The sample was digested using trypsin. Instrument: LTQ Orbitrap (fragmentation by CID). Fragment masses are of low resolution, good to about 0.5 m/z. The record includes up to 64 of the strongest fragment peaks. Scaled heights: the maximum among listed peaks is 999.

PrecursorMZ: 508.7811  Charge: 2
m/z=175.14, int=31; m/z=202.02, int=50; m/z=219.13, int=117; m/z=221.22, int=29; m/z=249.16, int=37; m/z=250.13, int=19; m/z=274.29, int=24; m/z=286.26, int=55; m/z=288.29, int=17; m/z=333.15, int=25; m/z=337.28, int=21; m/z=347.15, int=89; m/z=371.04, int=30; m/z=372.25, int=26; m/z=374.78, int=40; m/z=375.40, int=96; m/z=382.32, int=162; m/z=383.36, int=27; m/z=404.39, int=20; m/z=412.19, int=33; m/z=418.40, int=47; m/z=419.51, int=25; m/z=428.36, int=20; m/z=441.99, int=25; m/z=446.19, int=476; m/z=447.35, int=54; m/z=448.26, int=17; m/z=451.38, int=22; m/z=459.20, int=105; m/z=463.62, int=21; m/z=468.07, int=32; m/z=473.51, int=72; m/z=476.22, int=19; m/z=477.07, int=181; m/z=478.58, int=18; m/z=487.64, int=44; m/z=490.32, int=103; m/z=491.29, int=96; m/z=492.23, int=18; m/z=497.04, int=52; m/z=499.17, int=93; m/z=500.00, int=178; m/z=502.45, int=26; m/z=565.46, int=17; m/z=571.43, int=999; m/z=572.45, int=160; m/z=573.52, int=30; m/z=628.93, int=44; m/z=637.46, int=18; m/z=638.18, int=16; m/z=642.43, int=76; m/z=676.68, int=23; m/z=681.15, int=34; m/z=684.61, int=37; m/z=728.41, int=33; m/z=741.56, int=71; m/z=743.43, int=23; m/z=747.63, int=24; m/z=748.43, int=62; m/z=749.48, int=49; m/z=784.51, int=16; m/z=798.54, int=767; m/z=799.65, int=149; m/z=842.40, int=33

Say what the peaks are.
{"y1 +R": 175.14, "y2 +V": 274.29, "y3 +T": 375.40, "y5 +PV": 571.43, "y5++": 286.26, "y7 +GL": 741.56, "y8 +G": 798.54, "b2 +AM[Oxidation]": 219.13, "b4 +GG": 333.15, "b5 +L": 446.19, "b7 +PV": 642.43, "b8 +T": 743.43, "prec-H2O++": 500.00, "b5 isotope": 447.35, "y5 isotope": 572.45, "y8 isotope": 799.65}

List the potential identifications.
AM[Oxidation]GGLPVTVR
Confidence in the match: 99%
Lower-ranked matches: none